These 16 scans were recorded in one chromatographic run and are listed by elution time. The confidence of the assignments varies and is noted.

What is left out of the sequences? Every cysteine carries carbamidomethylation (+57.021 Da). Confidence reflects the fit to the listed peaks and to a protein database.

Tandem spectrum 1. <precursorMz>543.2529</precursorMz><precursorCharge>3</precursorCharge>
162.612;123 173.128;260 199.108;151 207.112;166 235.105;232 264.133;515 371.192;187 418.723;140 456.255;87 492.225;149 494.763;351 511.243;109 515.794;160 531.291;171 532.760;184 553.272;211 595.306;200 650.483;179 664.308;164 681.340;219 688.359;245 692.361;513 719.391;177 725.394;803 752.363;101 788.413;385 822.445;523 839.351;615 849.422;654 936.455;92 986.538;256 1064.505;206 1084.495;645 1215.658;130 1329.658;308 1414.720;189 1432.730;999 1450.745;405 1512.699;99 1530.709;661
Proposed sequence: SLS(ph)PVGASPAQGPHDK [likely, 70%] or S(ph)LSPVGASPAQGPHDK [unlikely, 20%]
The fragments leave the site open.
Precursor neutral mass: 1626.737 Da
Ion assignments (best match):
849.422  y8+
1329.658  y14-H3PO4+
173.128  a2+
681.340  y6+
553.272  y5+
1064.505  y11+
532.760  y11++
664.308  y6-NH3+
752.363  y7+
936.455  y9+

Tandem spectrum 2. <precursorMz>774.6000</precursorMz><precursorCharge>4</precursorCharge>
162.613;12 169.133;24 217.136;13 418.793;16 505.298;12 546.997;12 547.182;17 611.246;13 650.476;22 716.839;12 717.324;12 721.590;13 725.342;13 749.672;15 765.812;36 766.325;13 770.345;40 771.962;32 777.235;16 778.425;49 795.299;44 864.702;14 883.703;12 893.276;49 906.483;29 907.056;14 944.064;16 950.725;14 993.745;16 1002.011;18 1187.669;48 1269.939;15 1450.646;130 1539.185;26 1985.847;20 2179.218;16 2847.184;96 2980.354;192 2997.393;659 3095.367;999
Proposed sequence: DSRHDS(ph)DAEDDDDVKKPALQSSVVATSK [likely, 80%] or DS(ph)RHDSDAEDDDDVKKPALQSSVVATSK [unlikely, 10%]
The fragments leave the site open.
Precursor neutral mass: 3094.371 Da
Ion assignments (best match):
3095.367  p+
2980.354  y27+
893.276  b7+
778.425  y8+
1187.669  y12+
795.299  b7-H3PO4+
770.345  p-NH3++++
771.962  y15++
906.483  y9+
1002.011  y19++
547.182  b9++
777.235  b13++
611.246  b5+
505.298  y5+

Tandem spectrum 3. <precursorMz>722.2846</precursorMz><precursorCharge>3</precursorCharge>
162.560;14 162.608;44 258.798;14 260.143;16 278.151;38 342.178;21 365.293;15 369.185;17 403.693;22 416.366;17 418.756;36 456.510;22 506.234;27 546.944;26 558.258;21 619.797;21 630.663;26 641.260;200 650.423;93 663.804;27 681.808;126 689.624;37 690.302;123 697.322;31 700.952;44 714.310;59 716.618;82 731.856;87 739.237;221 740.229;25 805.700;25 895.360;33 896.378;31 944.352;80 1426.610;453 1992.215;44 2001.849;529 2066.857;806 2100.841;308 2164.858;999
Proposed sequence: RGS(ph)QDDPFNM(ox)DRDQEMK [possible, 60%]
Precursor neutral mass: 2163.832 Da
Ion assignments:
1426.610  y11+
739.237  b6+
641.260  b6-H3PO4+
944.352  b15++
700.952  p-CH4SO+++
278.151  y2+
689.624  p-H3PO4+++
895.360  b15-H3PO4++
403.693  y6++
260.143  y2-H2O+

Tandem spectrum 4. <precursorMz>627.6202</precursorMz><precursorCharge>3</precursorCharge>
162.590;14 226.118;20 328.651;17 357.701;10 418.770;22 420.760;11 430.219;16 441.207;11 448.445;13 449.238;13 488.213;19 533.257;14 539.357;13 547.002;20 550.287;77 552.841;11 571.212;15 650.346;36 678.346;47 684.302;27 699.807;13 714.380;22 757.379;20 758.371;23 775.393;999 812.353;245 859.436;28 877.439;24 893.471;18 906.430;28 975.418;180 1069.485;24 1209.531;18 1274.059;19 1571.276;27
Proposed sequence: KS(ph)SSTIQYMPQTNSTK [unlikely, 35%] or KSS(ph)STIQYMPQTNSTK [unlikely, 30%] or KSSS(ph)TIQYMPQTNSTK [unlikely, 25%] or KSSST(ph)IQYMPQTNSTK [unlikely, 10%]
The fragments leave the site open.
Precursor neutral mass: 1879.839 Da
Ion assignments (best match):
775.393  y7+
812.353  b7+
975.418  b8+
550.287  y5+
678.346  y6+
906.430  y8+
684.302  b6+
1069.485  y9+
877.439  b8-H3PO4+
758.371  y7-NH3+
714.380  b7-H3PO4+
226.118  int(PQ)
757.379  y7-H2O+
488.213  b8++
571.212  b5+
533.257  y5-NH3+
449.238  y4+
441.207  int(PQTN)

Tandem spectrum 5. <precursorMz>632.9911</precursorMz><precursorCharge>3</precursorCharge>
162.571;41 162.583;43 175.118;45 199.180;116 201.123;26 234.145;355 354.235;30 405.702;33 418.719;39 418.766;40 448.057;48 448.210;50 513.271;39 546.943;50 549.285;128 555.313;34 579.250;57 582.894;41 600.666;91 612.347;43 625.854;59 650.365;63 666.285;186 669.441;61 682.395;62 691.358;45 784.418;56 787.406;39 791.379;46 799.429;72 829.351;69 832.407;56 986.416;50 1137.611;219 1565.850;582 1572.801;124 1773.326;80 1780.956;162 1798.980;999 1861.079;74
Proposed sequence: LLGTRKS(ph)FDHLISDSK [likely, 80%] or LLGT(ph)RKSFDHLISDSK [unlikely, 15%]
The fragments leave the site open.
Precursor neutral mass: 1895.951 Da
Ion assignments (best match):
1565.850  b14-H3PO4+
234.145  y2+
1137.611  b10-H3PO4+
549.285  y5+
1572.801  y14-H3PO4+
199.180  a2+
799.429  y7+
682.395  b12-H3PO4++
669.441  b6+
625.854  b11-H3PO4++
832.407  b14++
418.719  b7++
201.123  int(IS)

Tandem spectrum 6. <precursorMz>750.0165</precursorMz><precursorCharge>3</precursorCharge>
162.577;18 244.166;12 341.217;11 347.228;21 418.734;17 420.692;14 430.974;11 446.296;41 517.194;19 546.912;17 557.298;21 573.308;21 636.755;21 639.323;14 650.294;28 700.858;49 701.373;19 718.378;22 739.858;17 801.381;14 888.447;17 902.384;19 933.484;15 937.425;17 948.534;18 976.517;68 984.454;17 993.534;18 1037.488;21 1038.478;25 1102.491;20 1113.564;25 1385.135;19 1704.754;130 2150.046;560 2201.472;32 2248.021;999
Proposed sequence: SPPRPSPGSLHYS(ph)DEDVSIK [possible, 55%]
Precursor neutral mass: 2247.028 Da
Ion assignments:
2248.021  p+
1704.754  b16-H3PO4+
976.517  b10+
446.296  y4+
1113.564  b11+
636.755  y10++
1037.488  y9-H3PO4+
557.298  b11++
347.228  y3+
701.373  b7-H2O+

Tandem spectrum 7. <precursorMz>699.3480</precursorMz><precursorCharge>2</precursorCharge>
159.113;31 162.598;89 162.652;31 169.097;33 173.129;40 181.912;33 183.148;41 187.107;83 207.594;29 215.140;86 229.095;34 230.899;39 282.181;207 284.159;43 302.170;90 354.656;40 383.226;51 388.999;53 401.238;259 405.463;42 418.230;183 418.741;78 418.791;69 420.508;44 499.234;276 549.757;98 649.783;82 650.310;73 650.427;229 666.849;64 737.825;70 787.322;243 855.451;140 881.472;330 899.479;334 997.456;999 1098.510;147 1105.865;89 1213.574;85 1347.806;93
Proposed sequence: VSITPITTS(ph)PSSK [likely, 65%] or VSITPIT(ph)TSPSSK [unlikely, 15%] or VSITPITT(ph)SPSSK [unlikely, 10%]
The fragments leave the site open.
Precursor neutral mass: 1396.681 Da
Ion assignments (best match):
997.456  y9+
899.479  y9-H3PO4+
499.234  y9++
401.238  b4+
787.322  y7+
282.181  b3-H2O+
418.230  y4+
1098.510  y10+
549.757  y10++
302.170  int(SIT)
215.140  int(IT)
187.107  b2+
383.226  b4-H2O+
284.159  int(SIT-H2O)
169.097  b2-H2O+
159.113  a2+

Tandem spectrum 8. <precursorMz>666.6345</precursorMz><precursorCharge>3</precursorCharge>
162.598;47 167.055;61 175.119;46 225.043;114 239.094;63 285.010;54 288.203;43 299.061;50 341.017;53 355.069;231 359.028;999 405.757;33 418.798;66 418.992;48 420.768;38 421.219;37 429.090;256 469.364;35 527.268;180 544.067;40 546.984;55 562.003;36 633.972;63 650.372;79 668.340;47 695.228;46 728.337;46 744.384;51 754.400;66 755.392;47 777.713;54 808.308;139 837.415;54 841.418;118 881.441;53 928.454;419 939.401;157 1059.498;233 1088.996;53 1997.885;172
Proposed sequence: HS(ph)FSSSLLMSSNLSHQR [possible, 50%] or HSFS(ph)SSLLMSSNLSHQR [unlikely, 20%] or HSFSS(ph)SLLMSSNLSHQR [unlikely, 10%]
The fragments leave the site open.
Precursor neutral mass: 1996.882 Da
Ion assignments (best match):
928.454  y8+
1059.498  y9+
527.268  y4+
1997.885  p+
939.401  b8+
808.308  b7-H2O+
841.418  y7+
754.400  y6+
633.972  p-H3PO4+++
175.119  y1+
728.337  b7-H3PO4+
695.228  b6-H2O+
421.219  y7++

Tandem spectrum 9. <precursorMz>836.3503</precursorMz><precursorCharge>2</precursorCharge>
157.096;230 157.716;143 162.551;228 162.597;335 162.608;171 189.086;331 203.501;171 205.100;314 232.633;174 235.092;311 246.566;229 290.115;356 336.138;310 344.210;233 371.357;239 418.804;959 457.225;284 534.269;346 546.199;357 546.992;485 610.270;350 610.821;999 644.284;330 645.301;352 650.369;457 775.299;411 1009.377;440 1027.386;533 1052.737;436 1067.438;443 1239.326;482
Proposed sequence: TMGLNQPST(ph)PTQTSE [possible, 60%] or TMGLNQPSTPT(ph)QTSE [unlikely, 15%] or TMGLNQPS(ph)TPTQTSE [unlikely, 10%]
The fragments leave the site open.
Precursor neutral mass: 1670.686 Da
Ion assignments (best match):
1027.386  y9+
1009.377  y9-H2O+
290.115  b3+
645.301  b6+
644.284  y6-H2O+
205.100  a2+
235.092  y2+
336.138  y3+

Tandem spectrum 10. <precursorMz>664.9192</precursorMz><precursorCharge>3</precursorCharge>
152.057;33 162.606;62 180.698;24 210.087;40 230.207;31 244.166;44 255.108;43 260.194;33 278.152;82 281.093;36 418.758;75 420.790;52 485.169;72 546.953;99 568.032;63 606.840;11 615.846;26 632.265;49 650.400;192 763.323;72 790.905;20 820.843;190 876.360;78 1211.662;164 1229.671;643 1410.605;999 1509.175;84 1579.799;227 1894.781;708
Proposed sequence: GS(ph)QDDPFNMDRDQEMK [probable, 90%]
Formula: C76H118N23O34PS2 | Precursor mass error: -1.6 ppm | Share of listed intensity explained: 37% | Precursor neutral mass: 1991.736 Da | Stretches of unproven order: G1-Q3, P6-E14, M15-K16
Ion assignments:
1410.605  y11+
820.843  y13++
278.152  y2+
876.360  y14-NH3++
485.169  b5-H3PO4+
763.323  y12++
632.265  p-H3PO4+++
255.108  b3-H3PO4+

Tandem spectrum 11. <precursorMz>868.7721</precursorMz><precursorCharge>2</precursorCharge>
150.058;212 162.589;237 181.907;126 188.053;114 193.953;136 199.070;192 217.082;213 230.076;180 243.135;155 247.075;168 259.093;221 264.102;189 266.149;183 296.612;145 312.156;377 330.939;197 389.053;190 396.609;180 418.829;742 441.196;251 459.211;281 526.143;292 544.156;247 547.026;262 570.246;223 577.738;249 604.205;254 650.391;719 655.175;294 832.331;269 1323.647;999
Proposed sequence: ESLEEEDDS(ph)DEDNM [likely, 80%] or ES(ph)LEEEDDSDEDNM [unlikely, 5%]
The fragments leave the site open.
Precursor neutral mass: 1735.530 Da
Ion assignments (best match):
312.156  b3-H2O+
459.211  b4+
832.331  b7+
441.196  b4-H2O+
570.246  b5-H2O+
217.082  b2+
150.058  y1+
199.070  b2-H2O+
264.102  y2+
247.075  y2-NH3+

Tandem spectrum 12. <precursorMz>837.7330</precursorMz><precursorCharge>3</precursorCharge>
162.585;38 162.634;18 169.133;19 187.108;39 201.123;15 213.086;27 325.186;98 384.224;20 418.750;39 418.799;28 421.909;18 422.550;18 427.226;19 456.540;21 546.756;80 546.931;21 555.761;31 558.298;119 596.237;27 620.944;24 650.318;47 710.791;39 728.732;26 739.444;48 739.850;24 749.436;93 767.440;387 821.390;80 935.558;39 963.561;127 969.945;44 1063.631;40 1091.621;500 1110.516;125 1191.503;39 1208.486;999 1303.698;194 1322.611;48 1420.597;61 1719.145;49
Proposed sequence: ESVRVPVPVQPDPPDSSS(ph)PASQR [unlikely, 35%] or ESVRVPVPVQPDPPDS(ph)SSPASQR [unlikely, 10%] or ESVRVPVPVQPDPPDSS(ph)SPASQR [unlikely, 10%]
The fragments leave the site open.
Precursor neutral mass: 2510.177 Da
Ion assignments (best match):
1208.486  y11+
1091.621  b10+
767.440  b7+
1303.698  b12+
963.561  b9+
1110.516  y11-H3PO4+
558.298  y5+
325.186  int(PVQ)
749.436  b7-H2O+
739.444  a7+
1063.631  a10+
187.108  int(SV)
710.791  y13++
555.761  y11-H3PO4++
213.086  int(PD)
596.237  y11-NH3++
384.224  b7++

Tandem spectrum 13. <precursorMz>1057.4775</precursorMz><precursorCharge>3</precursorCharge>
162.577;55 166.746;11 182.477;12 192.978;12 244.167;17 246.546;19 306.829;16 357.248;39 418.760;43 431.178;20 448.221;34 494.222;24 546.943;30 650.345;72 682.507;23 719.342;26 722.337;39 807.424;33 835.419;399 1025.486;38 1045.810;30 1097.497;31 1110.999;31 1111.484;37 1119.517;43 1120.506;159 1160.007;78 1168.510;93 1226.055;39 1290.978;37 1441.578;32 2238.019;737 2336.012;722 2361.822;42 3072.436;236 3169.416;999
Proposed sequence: KYSDVEIPPSATGYSYAEDSDSGARS(ph)PLK [possible, 45%] or KYSDVEIPPSATGYSYAEDSDS(ph)GARSPLK [unlikely, 15%]
The fragments leave the site open.
Precursor neutral mass: 3169.411 Da
Ion assignments (best match):
2238.019  y22-H3PO4+
2336.012  y22+
835.419  b7+
1168.510  y22++
1160.007  y22-NH3++
1119.517  y22-H3PO4++
722.337  b6+
357.248  y3+
1111.484  y21-NH3++
448.221  y8++
807.424  a7+
1097.497  y10+
494.222  b4+
431.178  int(SDVE)

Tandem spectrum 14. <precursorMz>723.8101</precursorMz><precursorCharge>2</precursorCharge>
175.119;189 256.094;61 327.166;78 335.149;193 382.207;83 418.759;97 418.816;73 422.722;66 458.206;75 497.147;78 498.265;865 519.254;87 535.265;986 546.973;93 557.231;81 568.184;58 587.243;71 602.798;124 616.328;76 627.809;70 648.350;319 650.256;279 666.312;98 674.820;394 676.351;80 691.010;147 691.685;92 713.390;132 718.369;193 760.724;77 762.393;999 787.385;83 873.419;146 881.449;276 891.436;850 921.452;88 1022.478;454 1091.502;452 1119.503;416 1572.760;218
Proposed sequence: GSLS(ph)MENISLCR [confident, 99%]
Formula: C54H96N17O23PS2 | Precursor mass error: +0.9 ppm | Share of listed intensity explained: 57% | Precursor neutral mass: 1445.606 Da | Stretches of unproven order: G1-S4, S9-L10
Ion assignments:
762.393  y6+
535.265  y4+
891.436  y7+
1022.478  y8+
1091.502  y9-H3PO4+
674.820  p-H3PO4++
648.350  y5+
335.149  y2+
175.119  y1+
873.419  y7-H2O+
602.798  y10-H3PO4++
327.166  b4-H3PO4+
458.206  b5-H3PO4+

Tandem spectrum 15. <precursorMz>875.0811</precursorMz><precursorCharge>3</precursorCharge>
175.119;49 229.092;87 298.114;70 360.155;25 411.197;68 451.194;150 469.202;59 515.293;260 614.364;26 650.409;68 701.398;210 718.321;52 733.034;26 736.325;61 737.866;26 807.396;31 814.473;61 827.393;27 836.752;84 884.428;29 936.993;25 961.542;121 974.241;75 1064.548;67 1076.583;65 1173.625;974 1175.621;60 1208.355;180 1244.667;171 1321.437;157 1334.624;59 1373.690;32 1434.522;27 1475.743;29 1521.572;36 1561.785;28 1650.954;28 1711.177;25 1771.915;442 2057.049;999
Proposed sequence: SGPS(ph)SAPSTPLSTEAPDFLSVPKDR [possible, 40%] or S(ph)GPSSAPSTPLSTEAPDFLSVPKDR [unlikely, 30%] or SGPSS(ph)APSTPLSTEAPDFLSVPKDR [unlikely, 25%]
The fragments leave the site open.
Precursor neutral mass: 2622.221 Da
Ion assignments (best match):
2057.049  y19+
1173.625  y10+
1771.915  y16+
515.293  y4+
701.398  y6+
1244.667  y11+
961.542  y8+
1064.548  y20++
1076.583  y9+
814.473  y7+
469.202  b6-H3PO4+
175.119  y1+
1373.690  y12+
1561.785  y14+
737.866  y13++
614.364  y5+
360.155  int(PDF)
936.993  y17++

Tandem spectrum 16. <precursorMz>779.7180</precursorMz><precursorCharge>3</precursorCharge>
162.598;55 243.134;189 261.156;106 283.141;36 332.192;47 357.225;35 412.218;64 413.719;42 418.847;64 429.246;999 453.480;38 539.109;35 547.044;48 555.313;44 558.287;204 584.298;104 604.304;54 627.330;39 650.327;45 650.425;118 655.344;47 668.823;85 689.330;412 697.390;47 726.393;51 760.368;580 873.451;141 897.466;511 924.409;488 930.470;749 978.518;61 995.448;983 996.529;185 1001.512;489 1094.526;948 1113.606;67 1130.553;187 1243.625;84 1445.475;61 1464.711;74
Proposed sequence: S(ph)TKGDILEAVLEAGLAMEPANK [likely, 65%] or ST(ph)KGDILEAVLEAGLAMEPANK [unlikely, 30%]
The fragments leave the site open.
Precursor neutral mass: 2336.132 Da
Ion assignments (best match):
429.246  y4+
995.448  b9+
1094.526  b10+
930.470  y9+
760.368  y7+
897.466  b9-H3PO4+
1001.512  y10+
924.409  b8+
689.330  y6+
558.287  y5+
243.134  int(LE)
1130.553  y11+
996.529  b10-H3PO4+
873.451  y8+
261.156  y2+
584.298  b6-H3PO4+
668.823  b12++
1243.625  y12+
1464.711  b14+
412.218  y4-NH3+
604.304  b11++
332.192  y3+
697.390  b7-H3PO4+
555.313  b11-H3PO4++
413.719  b8-H3PO4++
283.141  int(PAN)

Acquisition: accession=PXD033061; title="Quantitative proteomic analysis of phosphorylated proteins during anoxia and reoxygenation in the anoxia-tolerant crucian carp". Taxon: Carassius carassius. Brain tissue lysed, acetone-precipitated, reduced, alkylated and trypsin-digested; phosphopeptides enriched on TiO2; nano-LC C18 50 cm, 180 min gradient; Q Exactive data-dependent top-10 HCD, label-free quantitation. The peptides result from digestion with trypsin. Analysis was carried out on Q Exactive.